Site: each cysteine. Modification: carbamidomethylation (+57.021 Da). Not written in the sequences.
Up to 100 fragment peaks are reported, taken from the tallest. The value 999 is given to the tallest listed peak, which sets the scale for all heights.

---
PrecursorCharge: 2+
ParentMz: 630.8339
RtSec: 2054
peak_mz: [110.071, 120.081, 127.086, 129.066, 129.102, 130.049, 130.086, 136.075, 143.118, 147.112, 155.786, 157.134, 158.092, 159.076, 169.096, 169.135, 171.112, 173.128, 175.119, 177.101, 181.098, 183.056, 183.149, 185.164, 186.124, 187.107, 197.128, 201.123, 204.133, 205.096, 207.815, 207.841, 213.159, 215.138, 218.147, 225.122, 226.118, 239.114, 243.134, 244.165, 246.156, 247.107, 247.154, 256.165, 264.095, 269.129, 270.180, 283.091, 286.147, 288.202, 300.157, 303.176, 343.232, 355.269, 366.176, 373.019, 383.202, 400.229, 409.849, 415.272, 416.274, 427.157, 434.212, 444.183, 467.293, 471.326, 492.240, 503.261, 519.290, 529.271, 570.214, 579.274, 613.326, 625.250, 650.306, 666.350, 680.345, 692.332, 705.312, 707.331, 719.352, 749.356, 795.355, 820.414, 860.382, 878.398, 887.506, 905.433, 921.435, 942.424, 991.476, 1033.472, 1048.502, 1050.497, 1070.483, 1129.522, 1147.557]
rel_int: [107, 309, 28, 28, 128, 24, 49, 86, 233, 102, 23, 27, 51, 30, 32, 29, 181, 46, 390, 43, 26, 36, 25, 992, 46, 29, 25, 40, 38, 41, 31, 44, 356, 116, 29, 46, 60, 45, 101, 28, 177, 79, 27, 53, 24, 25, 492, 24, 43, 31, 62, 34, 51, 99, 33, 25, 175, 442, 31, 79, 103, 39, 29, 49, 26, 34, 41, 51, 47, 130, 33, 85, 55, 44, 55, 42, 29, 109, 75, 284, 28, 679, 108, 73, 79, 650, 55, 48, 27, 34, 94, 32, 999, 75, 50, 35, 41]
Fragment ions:
175.119  y1 +R
303.176  y2 +Q
400.229  y3 +P
529.271  y4 +E
692.332  y5 +Y
749.356  y6 +G
878.398  y7 +E
991.476  y8 +L
1048.502  y9 +G
213.159  b2 +LV
270.180  b3 +G
158.092  y1-NH3
286.147  y2-NH3
383.202  y3-NH3
366.176  y6-H2O++
860.382  y7-H2O
185.164  a2
143.118  int(GL-CO)
171.112  int(GL)
215.138  int(LE-CO)
225.122  int(LE-H2O)
226.118  int(PQ)
243.134  int(LE)
136.075  Y immonium
Top hit: LVGLEGYEPQR - 99%
Modified residues: none
Chemical formula: C56H89N15O18
Mass error: +1.8 ppm
Backbone bonds with an ion: 9 of 10
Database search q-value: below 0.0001
Precursor neutral mass: 1259.653 Da
Order taken from the database: L1-V2

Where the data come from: Digestion was done with trypsin. Instrument and fragmentation method: Q Exactive, HCD.